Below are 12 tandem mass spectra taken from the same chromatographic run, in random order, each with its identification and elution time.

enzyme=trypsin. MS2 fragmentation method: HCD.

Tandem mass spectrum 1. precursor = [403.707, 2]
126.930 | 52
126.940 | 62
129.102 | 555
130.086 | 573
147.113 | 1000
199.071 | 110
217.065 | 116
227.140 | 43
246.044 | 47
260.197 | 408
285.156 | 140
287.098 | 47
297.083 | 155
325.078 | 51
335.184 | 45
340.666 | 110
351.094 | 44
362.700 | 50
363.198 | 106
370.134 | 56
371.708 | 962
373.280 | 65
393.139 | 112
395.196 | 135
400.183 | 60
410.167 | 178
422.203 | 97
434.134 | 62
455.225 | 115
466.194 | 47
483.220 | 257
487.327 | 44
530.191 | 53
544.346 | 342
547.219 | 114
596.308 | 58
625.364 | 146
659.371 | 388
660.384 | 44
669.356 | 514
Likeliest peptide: M[+15.9949]DGNLLK
P(correct): 0.99
Peak annotations: 147.113 is y1, 260.197 is y2, 373.280 is y3, 487.327 is y4, 544.346 is y5, 659.371 is y6, 434.134 is b4, 547.219 is b5, 129.102 is y1-H2O, 130.086 is y1-NH3, 199.071 is b2-CH4SO, 370.134 is b4-CH4SO, 483.220 is b5-CH4SO, 530.191 is b5-NH3, 596.308 is b6-CH4SO, 371.708 is precursor-CH4SO++, 395.196 is precursor-NH3++, 285.156 is int GNL, 287.098 is int DGN, 400.183 is int DGNL
tR = 13.2 min

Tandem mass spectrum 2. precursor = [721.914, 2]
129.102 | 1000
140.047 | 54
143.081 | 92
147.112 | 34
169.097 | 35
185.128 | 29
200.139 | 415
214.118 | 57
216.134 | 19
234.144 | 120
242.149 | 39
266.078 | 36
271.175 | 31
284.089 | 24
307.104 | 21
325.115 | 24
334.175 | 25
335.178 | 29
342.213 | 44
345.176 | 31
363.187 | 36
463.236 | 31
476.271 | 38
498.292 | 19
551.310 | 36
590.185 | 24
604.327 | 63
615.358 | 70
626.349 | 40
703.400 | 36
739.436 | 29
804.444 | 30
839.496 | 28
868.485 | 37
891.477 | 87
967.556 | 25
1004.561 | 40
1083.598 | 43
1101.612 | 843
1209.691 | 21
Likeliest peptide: AAAKPLSTVQLESK
P(correct): 0.99
Peak annotations: 147.112 is y1, 234.144 is y2, 363.187 is y3, 476.271 is y4, 604.327 is y5, 703.400 is y6, 804.444 is y7, 891.477 is y8, 1004.561 is y9, 1101.612 is y10, 551.310 is y10++, 615.358 is y11++, 143.081 is b2, 214.118 is b3, 342.213 is b4, 839.496 is b9, 967.556 is b10, 1209.691 is b12, 129.102 is y1-H2O, 216.134 is y2-H2O, 345.176 is y3-H2O, 1083.598 is y10-H2O, 200.139 is int AK, 242.149 is int QL, 271.175 is int AAK, 498.292 is int PLSTV, 626.349 is int PLSTVQ
tR = 18.3 min

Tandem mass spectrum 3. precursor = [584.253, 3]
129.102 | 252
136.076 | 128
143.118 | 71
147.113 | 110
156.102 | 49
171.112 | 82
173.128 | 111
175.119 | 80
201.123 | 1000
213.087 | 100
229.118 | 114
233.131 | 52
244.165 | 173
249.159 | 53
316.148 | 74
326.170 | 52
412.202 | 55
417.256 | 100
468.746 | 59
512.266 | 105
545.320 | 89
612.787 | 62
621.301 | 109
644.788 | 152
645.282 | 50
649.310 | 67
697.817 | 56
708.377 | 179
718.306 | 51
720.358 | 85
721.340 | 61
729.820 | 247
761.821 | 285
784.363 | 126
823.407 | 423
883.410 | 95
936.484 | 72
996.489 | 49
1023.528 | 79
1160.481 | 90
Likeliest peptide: DISM[+15.9949]KDGGM[+15.9949]YSC[+57.0215]NLK
P(correct): 0.99
Peak annotations: 147.113 is y1, 621.301 is y5, 784.363 is y6, 1160.481 is y10, 644.788 is y11++, 718.306 is y12++, 761.821 is y13++, 229.118 is b2, 316.148 is b3, 129.102 is y1-H2O, 612.787 is y11-CH4SO++, 729.820 is y13-CH4SO++, 201.123 is a2, 136.076 is imm(Y)
tR = 14.9 min

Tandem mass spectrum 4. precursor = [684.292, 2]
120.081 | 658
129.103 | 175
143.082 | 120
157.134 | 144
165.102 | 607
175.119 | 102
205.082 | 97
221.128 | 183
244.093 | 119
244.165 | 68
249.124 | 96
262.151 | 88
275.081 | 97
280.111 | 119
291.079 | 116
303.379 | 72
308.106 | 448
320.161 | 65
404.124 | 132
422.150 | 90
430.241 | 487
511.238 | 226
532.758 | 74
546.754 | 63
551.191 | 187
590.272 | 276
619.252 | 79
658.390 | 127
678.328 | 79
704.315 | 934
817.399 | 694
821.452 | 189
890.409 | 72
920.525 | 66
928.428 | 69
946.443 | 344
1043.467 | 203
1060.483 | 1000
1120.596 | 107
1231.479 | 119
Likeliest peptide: FC[+57.0215]NEINC[+57.0215]PASR
P(correct): 0.90
Peak annotations: 175.119 is y1, 262.151 is y2, 430.241 is y4, 590.272 is y5, 704.315 is y6, 817.399 is y7, 946.443 is y8, 1060.483 is y9, 308.106 is b2, 422.150 is b3, 551.191 is b4, 928.428 is y8-H2O, 1043.467 is y9-NH3, 280.111 is a2, 244.093 is int NE, 275.081 is int C[+57.0215]N, 404.124 is int C[+57.0215]NE, 120.081 is imm(F)
tR = 17.0 min

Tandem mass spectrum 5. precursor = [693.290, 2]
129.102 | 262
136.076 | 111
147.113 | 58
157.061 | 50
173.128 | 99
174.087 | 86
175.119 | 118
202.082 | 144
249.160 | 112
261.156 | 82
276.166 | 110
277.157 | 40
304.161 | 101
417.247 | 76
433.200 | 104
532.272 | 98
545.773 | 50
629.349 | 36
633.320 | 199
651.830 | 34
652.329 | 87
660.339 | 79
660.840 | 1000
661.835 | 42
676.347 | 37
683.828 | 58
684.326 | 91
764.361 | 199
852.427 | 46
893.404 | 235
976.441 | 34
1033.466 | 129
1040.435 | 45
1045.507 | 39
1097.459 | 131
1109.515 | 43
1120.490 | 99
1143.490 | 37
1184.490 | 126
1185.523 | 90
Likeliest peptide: NSSGM[+15.9949]EMTVEER
P(correct): 0.99
Peak annotations: 175.119 is y1, 304.161 is y2, 433.200 is y3, 532.272 is y4, 633.320 is y5, 764.361 is y6, 893.404 is y7, 1040.435 is y8, 1097.459 is y9, 1184.490 is y10, 202.082 is b2, 976.441 is y8-CH4SO, 1033.466 is y9-CH4SO, 1120.490 is y10-CH4SO, 174.087 is a2
tR = 10.3 min

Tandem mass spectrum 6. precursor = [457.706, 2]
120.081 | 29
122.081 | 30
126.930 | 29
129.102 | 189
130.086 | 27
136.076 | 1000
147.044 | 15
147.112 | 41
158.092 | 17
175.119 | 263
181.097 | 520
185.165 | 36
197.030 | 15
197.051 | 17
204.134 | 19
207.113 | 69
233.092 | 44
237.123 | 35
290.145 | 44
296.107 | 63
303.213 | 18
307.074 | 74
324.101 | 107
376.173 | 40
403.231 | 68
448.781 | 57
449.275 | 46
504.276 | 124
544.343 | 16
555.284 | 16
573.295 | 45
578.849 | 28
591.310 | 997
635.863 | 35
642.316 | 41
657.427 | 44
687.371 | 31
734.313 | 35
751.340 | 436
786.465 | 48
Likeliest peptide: YC[+57.0215]STLDR
P(correct): 0.99
Peak annotations: 175.119 is y1, 290.145 is y2, 403.231 is y3, 504.276 is y4, 591.310 is y5, 751.340 is y6, 376.173 is y6++, 324.101 is b2, 158.092 is y1-NH3, 573.295 is y5-H2O, 734.313 is y6-NH3, 296.107 is a2, 136.076 is imm(Y)
tR = 7.4 min

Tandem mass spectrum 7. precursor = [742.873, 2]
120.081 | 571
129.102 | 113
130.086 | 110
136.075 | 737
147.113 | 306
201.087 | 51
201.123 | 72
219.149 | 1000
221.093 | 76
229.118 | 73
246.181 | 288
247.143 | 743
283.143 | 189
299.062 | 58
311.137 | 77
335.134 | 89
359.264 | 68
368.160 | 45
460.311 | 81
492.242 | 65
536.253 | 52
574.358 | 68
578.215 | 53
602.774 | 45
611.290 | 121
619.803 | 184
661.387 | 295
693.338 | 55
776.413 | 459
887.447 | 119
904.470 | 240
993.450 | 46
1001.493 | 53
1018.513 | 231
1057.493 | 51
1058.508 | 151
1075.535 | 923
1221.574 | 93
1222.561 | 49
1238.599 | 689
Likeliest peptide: VFYGNQDSNTIVK
P(correct): 0.99
Peak annotations: 147.113 is y1, 246.181 is y2, 359.264 is y3, 460.311 is y4, 574.358 is y5, 661.387 is y6, 776.413 is y7, 904.470 is y8, 1018.513 is y9, 1075.535 is y10, 1238.599 is y11, 619.803 is y11++, 693.338 is y12++, 247.143 is b2, 129.102 is y1-H2O, 130.086 is y1-NH3, 887.447 is y8-NH3, 1001.493 is y9-NH3, 1058.508 is y10-NH3, 611.290 is y11-NH3++, 219.149 is a2, 221.093 is int YG, 283.143 is int FY-CO, 311.137 is int FY, 335.134 is int YGN, 368.160 is int FYG, 120.081 is imm(F), 136.075 is imm(Y)
tR = 26.6 min

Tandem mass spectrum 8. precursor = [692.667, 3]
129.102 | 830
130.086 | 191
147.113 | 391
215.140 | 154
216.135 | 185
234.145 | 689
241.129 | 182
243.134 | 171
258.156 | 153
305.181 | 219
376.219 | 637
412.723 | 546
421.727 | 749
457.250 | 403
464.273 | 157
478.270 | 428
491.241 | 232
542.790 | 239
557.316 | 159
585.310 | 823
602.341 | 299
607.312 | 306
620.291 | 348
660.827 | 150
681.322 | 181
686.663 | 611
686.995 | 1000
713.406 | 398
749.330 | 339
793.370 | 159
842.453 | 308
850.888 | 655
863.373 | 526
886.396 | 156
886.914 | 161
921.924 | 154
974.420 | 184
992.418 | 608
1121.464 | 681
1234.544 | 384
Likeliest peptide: TRAQQKELEENEEDAASK
P(correct): 0.99
Peak annotations: 147.113 is y1, 234.145 is y2, 305.181 is y3, 376.219 is y4, 491.241 is y5, 620.291 is y6, 749.330 is y7, 863.373 is y8, 992.418 is y9, 1121.464 is y10, 1234.544 is y11, 258.156 is b2, 457.250 is b4, 585.310 is b5, 713.406 is b6, 842.453 is b7, 421.727 is b7++, 478.270 is b8++, 542.790 is b9++, 607.312 is b10++, 793.370 is b13++, 850.888 is b14++, 921.924 is b16++, 129.102 is y1-H2O, 130.086 is y1-NH3, 216.135 is y2-H2O, 241.129 is b2-NH3, 412.723 is b7-H2O++, 557.316 is a5, 686.663 is precursor-H2O+++, 686.995 is precursor-NH3+++, 215.140 is int EL-CO, 243.134 is int EL
tR = 4.1 min

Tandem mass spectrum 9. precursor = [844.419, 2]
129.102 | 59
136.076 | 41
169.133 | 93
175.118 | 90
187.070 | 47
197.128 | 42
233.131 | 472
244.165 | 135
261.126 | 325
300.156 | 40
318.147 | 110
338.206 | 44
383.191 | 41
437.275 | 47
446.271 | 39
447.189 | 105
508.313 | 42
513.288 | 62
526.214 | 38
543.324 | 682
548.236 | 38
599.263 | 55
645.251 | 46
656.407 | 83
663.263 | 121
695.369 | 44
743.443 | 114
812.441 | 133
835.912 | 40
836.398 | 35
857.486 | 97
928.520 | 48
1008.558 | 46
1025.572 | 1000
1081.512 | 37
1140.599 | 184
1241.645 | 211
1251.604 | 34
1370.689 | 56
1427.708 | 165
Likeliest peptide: M[+15.9949]LGETDPANSLPGTIR
P(correct): 0.99
Peak annotations: 175.118 is y1, 446.271 is y4, 543.324 is y5, 656.407 is y6, 743.443 is y7, 857.486 is y8, 928.520 is y9, 1025.572 is y10, 513.288 is y10++, 1140.599 is y11, 1241.645 is y12, 1370.689 is y13, 1427.708 is y14, 261.126 is b2, 318.147 is b3, 447.189 is b4, 548.236 is b5, 663.263 is b6, 197.128 is b2-CH4SO, 383.191 is b4-CH4SO, 599.263 is b6-CH4SO, 645.251 is b6-H2O, 1081.512 is b11-CH4SO, 233.131 is a2, 835.912 is precursor-NH3++, 187.070 is int GE, 300.156 is int LGE
tR = 38.6 min

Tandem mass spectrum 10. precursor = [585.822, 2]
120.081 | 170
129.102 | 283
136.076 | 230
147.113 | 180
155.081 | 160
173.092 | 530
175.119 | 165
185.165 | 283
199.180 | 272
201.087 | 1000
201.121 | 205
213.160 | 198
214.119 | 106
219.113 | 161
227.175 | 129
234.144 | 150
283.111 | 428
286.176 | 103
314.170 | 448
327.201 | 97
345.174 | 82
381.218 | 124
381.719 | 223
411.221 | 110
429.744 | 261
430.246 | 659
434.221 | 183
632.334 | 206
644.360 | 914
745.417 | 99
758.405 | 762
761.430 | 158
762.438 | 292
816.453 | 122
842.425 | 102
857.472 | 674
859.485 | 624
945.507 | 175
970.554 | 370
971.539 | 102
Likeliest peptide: AEIVNPLAESK
P(correct): 0.99
Peak annotations: 147.113 is y1, 234.144 is y2, 434.221 is y4, 644.360 is y6, 758.405 is y7, 857.472 is y8, 970.554 is y9, 201.087 is b2, 314.170 is b3, 129.102 is y1-H2O, 345.174 is y3-H2O, 173.092 is a2, 286.176 is a3, 185.165 is int IV-CO, 213.160 is int IV, 214.119 is int VN, 327.201 is int IVN, 411.221 is int PLAE
tR = 31.9 min

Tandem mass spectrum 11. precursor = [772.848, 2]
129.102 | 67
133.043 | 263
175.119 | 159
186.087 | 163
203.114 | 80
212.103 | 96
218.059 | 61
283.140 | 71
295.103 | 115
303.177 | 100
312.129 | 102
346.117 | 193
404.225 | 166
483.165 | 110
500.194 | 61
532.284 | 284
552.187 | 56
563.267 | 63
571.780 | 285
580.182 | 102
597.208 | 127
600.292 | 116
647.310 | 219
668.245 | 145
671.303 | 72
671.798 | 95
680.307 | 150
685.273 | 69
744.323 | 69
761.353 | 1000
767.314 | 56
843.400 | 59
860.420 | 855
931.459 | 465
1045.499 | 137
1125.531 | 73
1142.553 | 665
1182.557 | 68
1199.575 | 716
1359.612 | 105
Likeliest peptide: ANC[+57.0215]GPNAVNDQTQR
P(correct): 0.99
Peak annotations: 175.119 is y1, 303.177 is y2, 404.225 is y3, 532.284 is y4, 647.310 is y5, 761.353 is y6, 860.420 is y7, 931.459 is y8, 1045.499 is y9, 1142.553 is y10, 571.780 is y10++, 1199.575 is y11, 600.292 is y11++, 1359.612 is y12, 680.307 is y12++, 186.087 is b2, 346.117 is b3, 500.194 is b5, 685.273 is b7, 744.323 is y6-NH3, 843.400 is y7-NH3, 1125.531 is y10-NH3, 563.267 is y10-NH3++, 1182.557 is y11-NH3, 671.303 is y12-H2O++, 671.798 is y12-NH3++, 483.165 is b5-NH3, 597.208 is b6-NH3, 668.245 is b7-NH3, 767.314 is b8-NH3, 212.103 is int PN, 218.059 is int C[+57.0215]G, 283.140 is int PNA, 133.043 is imm(C(cam))
tR = 6.1 min

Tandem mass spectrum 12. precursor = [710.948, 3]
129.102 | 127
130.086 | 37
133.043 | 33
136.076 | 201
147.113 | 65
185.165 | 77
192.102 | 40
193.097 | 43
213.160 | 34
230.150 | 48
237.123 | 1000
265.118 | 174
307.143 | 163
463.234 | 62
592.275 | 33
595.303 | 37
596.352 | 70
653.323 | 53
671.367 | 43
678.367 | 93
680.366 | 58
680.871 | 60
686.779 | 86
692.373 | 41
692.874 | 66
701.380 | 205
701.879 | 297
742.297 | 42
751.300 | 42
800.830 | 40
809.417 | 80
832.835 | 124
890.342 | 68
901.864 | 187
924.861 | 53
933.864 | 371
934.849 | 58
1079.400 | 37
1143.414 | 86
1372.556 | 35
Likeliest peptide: TYSDYETKDEC[+57.0215]M[+15.9949]EGVC[+57.0215]K
P(correct): 0.99
Peak annotations: 147.113 is y1, 307.143 is y2, 463.234 is y4, 592.275 is y5, 1143.414 is y9, 1372.556 is y11, 686.779 is y11++, 751.300 is y12++, 832.835 is y13++, 890.342 is y14++, 933.864 is y15++, 265.118 is b2, 129.102 is y1-H2O, 130.086 is y1-NH3, 742.297 is y12-H2O++, 800.830 is y13-CH4SO++, 901.864 is y15-CH4SO++, 924.861 is y15-H2O++, 237.123 is a2, 230.150 is int TK, 133.043 is imm(C(cam)), 136.076 is imm(Y)
tR = 12.9 min